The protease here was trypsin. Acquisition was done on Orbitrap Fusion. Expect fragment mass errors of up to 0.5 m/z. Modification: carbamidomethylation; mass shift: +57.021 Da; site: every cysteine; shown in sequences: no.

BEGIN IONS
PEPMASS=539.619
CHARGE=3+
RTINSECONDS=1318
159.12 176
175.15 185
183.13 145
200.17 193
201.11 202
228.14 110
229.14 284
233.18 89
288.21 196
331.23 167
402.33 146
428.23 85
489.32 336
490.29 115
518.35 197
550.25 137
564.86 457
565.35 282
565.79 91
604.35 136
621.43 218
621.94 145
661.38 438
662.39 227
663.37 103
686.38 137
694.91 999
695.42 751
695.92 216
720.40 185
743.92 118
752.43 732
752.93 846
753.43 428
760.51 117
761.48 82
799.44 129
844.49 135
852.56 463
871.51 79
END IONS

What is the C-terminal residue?
Arginine [R].

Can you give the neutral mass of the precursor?
1615.835 Da, the result of (m/z minus 1.00728) times 3.

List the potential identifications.
IDFIQRPNDTEIR - almost certain

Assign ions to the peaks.
175.15 = y1 | 288.21 = y2 | 518.35 = y4 | 844.49 = y7 | 564.86 = y9++ | 621.43 = y10++ | 694.91 = y11++ | 752.43 = y12++ | 229.14 = b2 | 489.32 = b4 | 550.25 = b9++ | 201.11 = a2 | 490.29 = b4 13C

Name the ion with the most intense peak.
m/z 694.91 is due to y11++, that is, the last 11 residues (FIQRPNDTEIR), charge 2+.

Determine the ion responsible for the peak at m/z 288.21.
m/z 288.21 is y2: the last 2 residues (IR), charge 1+.

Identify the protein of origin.
Sulfate adenylyltransferase (sat, A9A541), residues 152 to 164.